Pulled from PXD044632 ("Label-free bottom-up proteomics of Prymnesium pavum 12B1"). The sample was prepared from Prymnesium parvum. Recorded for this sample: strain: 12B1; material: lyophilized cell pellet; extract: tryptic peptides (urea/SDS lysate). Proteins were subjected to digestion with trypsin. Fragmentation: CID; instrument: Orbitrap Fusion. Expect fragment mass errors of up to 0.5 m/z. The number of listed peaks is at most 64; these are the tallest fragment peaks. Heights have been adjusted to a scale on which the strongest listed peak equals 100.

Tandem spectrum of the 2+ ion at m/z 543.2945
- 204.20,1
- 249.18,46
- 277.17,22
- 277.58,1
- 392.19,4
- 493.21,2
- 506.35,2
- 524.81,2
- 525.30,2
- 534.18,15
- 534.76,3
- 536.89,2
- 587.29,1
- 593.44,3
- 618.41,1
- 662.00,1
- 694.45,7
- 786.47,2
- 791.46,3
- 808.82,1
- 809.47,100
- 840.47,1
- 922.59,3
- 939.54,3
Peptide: YIDTSFLVK [0.99]
Modifications: none
Bond coverage: 7 of 8
Source protein: Serine/threonine protein phosphatase 2A regulatory subunit (AB1Y20_015384, A0AB34K0Q9)
Position in protein: 207-215
Order not fixed by the main ion series: F6-L7
Marked peaks: 506.35: y4 | 593.44: y5 | 694.45: y6 | 809.47: y7 | 922.59: y8 | 277.17: b2 | 392.19: b3 | 493.21: b4 | 840.47: b7 | 939.54: b8 | 791.46: y7-H2O | 249.18: a2 | 534.18: precursor-H2O 2+